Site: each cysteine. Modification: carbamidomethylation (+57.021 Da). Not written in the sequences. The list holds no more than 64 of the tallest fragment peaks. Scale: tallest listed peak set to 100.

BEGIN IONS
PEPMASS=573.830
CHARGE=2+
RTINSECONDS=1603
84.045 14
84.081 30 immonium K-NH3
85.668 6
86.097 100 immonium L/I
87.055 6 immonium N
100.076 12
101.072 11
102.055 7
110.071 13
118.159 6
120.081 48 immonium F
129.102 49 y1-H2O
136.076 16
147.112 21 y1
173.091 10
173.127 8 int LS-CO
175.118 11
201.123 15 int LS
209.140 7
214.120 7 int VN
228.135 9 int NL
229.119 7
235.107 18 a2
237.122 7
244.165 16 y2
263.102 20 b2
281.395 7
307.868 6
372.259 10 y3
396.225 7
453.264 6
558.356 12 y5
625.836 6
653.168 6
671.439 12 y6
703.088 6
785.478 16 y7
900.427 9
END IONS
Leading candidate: FDVNLSVKPK [very high, 99%]
PTMs: none | Elemental formula: C53H87N13O15 | Monoisotopic mass: 1145.6445 Da | Intensity explained: 69% | Bond coverage: 7 of 9 | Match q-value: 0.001 | Protein: Aspartyl/glutamyl-tRNA(Asn/Gln) amidotransferase subunit B (gatB, E6MEU3) | Location: 192-201 | Species: Pseudoramibacter alactolyticus | Measured neutral mass: 1145.645 Da | Order not shown by the fragments: F1-D2, S6-V7

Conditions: Species listed for the study: Anaerostipes caccae and Pseudoramibacter alactolyticus. Cleavage enzyme: trypsin. MS2 spectra: HCD, acquired on Q Exactive.